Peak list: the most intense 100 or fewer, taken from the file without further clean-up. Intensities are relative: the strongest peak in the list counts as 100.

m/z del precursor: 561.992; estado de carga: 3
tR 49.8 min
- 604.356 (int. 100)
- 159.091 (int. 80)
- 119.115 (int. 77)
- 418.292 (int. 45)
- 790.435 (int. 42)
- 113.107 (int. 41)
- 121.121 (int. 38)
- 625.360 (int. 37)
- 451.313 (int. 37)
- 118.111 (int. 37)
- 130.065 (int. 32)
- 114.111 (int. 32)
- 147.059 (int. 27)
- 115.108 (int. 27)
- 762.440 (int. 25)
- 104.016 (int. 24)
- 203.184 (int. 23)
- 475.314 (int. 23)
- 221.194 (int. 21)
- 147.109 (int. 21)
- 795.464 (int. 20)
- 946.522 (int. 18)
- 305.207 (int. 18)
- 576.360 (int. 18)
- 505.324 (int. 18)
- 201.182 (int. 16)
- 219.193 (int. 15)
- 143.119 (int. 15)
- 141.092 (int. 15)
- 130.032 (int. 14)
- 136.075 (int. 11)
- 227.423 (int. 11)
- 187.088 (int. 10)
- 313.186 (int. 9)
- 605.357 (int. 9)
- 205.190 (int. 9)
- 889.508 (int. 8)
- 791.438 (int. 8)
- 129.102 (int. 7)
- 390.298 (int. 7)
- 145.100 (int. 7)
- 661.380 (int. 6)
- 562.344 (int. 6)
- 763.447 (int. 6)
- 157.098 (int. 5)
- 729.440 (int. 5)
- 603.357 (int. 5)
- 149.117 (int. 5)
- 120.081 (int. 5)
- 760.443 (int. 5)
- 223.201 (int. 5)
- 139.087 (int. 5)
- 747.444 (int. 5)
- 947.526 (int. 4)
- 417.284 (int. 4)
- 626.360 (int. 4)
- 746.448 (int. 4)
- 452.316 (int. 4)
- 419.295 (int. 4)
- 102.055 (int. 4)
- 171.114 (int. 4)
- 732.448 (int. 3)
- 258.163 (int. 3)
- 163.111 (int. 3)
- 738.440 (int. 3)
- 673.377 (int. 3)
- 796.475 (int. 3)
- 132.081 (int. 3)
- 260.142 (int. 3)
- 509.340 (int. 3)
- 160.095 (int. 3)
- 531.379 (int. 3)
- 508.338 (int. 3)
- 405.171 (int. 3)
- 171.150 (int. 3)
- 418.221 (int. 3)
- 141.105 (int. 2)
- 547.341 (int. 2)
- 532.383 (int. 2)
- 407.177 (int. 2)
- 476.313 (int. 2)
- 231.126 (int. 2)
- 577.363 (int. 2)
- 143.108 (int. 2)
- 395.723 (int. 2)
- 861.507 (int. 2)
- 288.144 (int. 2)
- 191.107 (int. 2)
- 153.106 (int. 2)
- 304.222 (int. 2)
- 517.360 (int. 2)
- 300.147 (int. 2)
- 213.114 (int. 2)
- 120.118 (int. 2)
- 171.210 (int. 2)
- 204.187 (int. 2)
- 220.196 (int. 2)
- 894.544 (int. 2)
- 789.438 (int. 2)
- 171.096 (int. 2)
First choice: (+304.21)-LGEWVGLC(+71.04)K(+304.21)
Assignment confidence: 90%
Also possible: -
Modifications: an iTRAQ 8-plex tag on the N-terminus, propionamide on C8 and an iTRAQ 8-plex tag on K9
Theoretical neutral mass: 1682.9639 Da
Explained intensity: 64%
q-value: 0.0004
Neutral mass: 1682.954 Da
Stretches of unproven order: none
Peak labels: 102.055 -> immonium E, 113.107 -> reporter, 114.111 -> reporter, 115.108 -> reporter, 118.111 -> reporter, 119.115 -> reporter, 120.118 -> reporter, 121.121 -> reporter, 129.102 -> VG-CO internal, 157.098 -> VG internal, 159.091 -> immonium W, 160.095 -> immonium W M+1, 313.186 -> y2^2+, 390.298 -> a1, 418.292 -> b1, 419.295 -> b1 M+1, 451.313 -> y1, 452.316 -> y1 M+1, 475.314 -> b2, 476.313 -> b2 M+1, 576.360 -> a3, 577.363 -> a3 M+1, 604.356 -> b3, 605.357 -> b3 M+1, 625.360 -> y2, 626.360 -> y2 M+1, 738.440 -> y3, 762.440 -> a4, 763.447 -> a4 M+1, 790.435 -> b4, 791.438 -> b4 M+1, 795.464 -> y4, 796.475 -> y4 M+1, 861.507 -> a5, 889.508 -> b5, 894.544 -> y5, 946.522 -> b6, 947.526 -> b6 M+1

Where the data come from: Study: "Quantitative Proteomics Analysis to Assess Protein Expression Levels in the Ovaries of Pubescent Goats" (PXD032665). Taxonomy: Capra hircus. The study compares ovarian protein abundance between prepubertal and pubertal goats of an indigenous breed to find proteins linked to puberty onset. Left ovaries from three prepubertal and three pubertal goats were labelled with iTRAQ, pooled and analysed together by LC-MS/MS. Recorded for this sample: strain: Anhui white goat; material: ovary; itraq mix: prepubertal and pubertal ovaries. Protease used: trypsin. Acquisition was done on Q Exactive HF.